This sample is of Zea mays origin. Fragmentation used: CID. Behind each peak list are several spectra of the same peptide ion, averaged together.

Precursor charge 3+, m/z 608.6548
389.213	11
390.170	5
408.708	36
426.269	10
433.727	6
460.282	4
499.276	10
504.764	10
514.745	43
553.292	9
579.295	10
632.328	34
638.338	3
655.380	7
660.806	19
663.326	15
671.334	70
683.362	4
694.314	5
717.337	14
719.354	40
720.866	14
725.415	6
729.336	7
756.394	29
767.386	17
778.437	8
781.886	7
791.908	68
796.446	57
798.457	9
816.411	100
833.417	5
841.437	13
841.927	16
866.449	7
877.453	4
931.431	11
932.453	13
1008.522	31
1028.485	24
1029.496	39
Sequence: AAVEKPSLPDPSSLEQR
Reliability: confident
Other candidates: n/a
PTMs: none
Formula: C78H130N22O28
Calculated mass: 1822.9425 Da
Matched intensity: 65%
Labelled peaks:
- y7^2, 408.708
- int. KPSL, 426.269
- b5, 499.276
- b10^2, 504.764
- y9^2, 514.745
- b11^2, 553.292
- b6-NH3, 579.295
- y5, 632.328
- y12^2, 663.326
- b7, 683.362
- y6, 719.354
- b8-H2O, 778.437
- y14^2, 791.908
- b8, 796.446
- y7, 816.411
- y15^2, 841.437
- y15^2 13C, 841.927
- y8, 931.431
- b10, 1008.522
- y9, 1028.485